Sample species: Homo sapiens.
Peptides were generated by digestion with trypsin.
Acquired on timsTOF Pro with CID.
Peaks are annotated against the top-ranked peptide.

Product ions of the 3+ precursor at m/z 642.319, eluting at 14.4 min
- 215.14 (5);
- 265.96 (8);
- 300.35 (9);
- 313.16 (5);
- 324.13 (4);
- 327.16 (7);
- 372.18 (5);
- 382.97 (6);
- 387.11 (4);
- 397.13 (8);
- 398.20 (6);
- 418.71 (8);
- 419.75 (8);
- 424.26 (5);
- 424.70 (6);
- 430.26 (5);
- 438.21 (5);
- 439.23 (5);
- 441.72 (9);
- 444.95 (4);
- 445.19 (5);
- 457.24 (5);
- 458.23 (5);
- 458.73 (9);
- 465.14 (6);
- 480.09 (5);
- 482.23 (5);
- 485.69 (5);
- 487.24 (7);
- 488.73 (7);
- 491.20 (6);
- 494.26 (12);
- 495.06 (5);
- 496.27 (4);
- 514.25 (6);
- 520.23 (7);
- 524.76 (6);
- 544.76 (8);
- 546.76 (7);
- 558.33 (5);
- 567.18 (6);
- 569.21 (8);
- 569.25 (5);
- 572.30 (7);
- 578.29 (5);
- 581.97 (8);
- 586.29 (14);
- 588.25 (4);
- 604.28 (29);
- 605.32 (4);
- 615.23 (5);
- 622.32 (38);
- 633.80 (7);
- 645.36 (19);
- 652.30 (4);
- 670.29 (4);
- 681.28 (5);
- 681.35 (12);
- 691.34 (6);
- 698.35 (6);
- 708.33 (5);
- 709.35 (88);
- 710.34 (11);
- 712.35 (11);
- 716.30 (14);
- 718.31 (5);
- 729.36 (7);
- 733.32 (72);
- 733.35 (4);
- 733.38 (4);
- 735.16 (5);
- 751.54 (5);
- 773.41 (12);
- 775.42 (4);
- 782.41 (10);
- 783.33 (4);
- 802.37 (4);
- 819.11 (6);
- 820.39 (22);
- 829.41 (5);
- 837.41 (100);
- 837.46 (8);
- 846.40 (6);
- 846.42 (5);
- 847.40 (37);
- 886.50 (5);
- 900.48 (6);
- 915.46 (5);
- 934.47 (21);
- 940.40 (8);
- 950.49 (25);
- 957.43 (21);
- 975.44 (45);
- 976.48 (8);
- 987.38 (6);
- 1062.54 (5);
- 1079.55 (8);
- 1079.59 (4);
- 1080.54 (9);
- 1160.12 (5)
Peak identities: 837.41 y7, 709.35 y6, 733.32 b6, 975.44 b8, 622.32 y5, 604.28 b5, 950.49 y8, 820.39 y7-NH3, 957.43 b8-H2O, 645.36 y6-CH4SO, 716.30 b6-NH3, 773.41 y7-CH4SO, 494.26 y4, 782.41 b7-CH4SO, 1079.55 y9, 491.20 b4, 846.40 b7, 691.34 y6-H2O, 372.18 internal-EIE, 457.24 internal-LQSQ, 558.33 y5-CH4SO, 886.50 y8-CH4SO
Ranked matches:
#1 TM[+15.9949]QNLEIELQSQLSM[+15.9949]K (confident)
Modified residues: oxidation on M2 and oxidation on M15
Calculated monoisotopic mass: 1923.9282 Da
Matched intensity: 51%
Bond coverage: 9 of 15
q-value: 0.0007
From protein: Keratin, type I cytoskeletal 14 (KRT14, P02533)
Protein's organism: Homo sapiens
Observed mass: 1923.935 Da
Residues the ladder does not order: T1-N4, L13-K16